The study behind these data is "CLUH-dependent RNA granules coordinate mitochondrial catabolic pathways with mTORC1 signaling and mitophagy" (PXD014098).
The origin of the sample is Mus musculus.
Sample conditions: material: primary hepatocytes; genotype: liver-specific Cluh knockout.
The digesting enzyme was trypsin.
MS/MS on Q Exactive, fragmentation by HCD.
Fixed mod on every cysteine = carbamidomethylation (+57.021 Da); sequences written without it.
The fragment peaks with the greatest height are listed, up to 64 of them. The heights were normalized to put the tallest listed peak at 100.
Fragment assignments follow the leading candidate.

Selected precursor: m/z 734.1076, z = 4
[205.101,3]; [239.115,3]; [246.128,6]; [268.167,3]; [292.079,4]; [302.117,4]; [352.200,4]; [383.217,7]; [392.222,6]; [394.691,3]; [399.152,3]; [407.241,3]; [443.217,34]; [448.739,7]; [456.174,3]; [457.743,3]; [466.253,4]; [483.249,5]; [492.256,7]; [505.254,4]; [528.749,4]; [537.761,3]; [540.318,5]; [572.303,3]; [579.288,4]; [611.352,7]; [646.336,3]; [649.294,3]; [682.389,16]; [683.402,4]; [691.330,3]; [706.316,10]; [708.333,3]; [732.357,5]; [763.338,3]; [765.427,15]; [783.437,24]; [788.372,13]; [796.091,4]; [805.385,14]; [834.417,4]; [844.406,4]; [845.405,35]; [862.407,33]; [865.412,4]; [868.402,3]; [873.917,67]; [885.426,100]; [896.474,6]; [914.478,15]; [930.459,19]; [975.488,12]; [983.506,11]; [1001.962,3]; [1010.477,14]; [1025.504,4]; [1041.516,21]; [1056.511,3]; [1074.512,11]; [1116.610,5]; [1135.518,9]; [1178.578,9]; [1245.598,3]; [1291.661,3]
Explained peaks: [(505.25, "y4"), (788.37, "y7 +PGE"), (394.69, "y7++"), (885.43, "y8 +P"), (443.22, "y8++"), (1041.52, "y10 +GV"), (1178.58, "y11 +H"), (1291.66, "y12 +L"), (646.34, "y12++"), (732.36, "y14++ +GD"), (845.41, "y16++ +PE"), (873.92, "y17++ +G"), (930.46, "y18++ +I"), (1010.48, "y19++ +C"), (540.32, "b6"), (611.35, "b7 +A"), (682.39, "b8 +A"), (783.44, "b9 +T"), (392.22, "b9++"), (914.48, "b10 +M"), (457.74, "b10++"), (1074.51, "b11 +C"), (537.76, "b11++"), (868.40, "y8-NH3"), (1001.96, "y19-NH3++"), (765.43, "b9-H2O"), (383.22, "b9-H2O++"), (896.47, "b10-H2O"), (448.74, "b10-H2O++"), (528.75, "b11-H2O++"), (268.17, "int. PVA"), (292.08, "int. MC"), (399.15, "int. PEGD"), (407.24, "int. LHGV"), (649.29, "int. PEGDLH")]
Possible peptides: {"ASGKPVAATMCIGPEGDLHGVPPGECAVR": "99%"}
Elemental formula: C123H201N37O40S3
Error: +0.7 ppm
Bonds covered: 15 of 28
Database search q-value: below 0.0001
Protein: Betaine--homocysteine S-methyltransferase 1 (Bhmt, O35490)
Residues: 176-204
Organism: Mus musculus
Precursor neutral mass: 2932.401 Da
Order not shown by the fragments: A1-V6, P14-E15, G16-D17, G20-V21, P23-E25, C26-R29